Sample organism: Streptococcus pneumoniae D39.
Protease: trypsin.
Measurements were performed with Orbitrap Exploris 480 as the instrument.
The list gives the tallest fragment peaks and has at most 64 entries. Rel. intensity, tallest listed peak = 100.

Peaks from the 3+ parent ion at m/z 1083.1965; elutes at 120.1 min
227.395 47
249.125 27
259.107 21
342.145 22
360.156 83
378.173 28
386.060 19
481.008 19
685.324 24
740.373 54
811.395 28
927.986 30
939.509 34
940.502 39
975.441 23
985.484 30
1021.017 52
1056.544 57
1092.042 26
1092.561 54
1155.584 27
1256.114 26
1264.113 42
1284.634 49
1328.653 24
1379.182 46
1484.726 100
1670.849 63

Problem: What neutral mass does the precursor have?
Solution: Multiplying (m/z − 1.00728) by 3 gives a neutral mass of 3246.568 Da.

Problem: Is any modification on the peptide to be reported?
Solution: Negative.

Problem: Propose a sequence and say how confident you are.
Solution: EFTLTETNEAAADALSVSIETDKAPYYAAR
Posterior probability: 99%

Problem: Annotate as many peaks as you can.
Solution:
740.37 y6
811.40 y7
939.51 y8
1155.58 y10
1284.63 y11
1484.73 y13
1670.85 y15
927.99 y17(2+)
985.48 y18(2+)
1021.02 y19(2+)
1056.54 y20(2+)
1092.04 y21(2+)
1264.11 y24(2+)
1328.65 y25(2+)
1379.18 y26(2+)
378.17 b3
259.11 b2-H2O
360.16 b3-H2O
249.13 a2

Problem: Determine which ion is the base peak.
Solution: Identity of m/z 1484.726: y13 - the last 13 residues (SIETDKAPYYAAR), charge 1+.

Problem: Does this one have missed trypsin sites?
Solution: Missed cleavage count: 1; located after K23.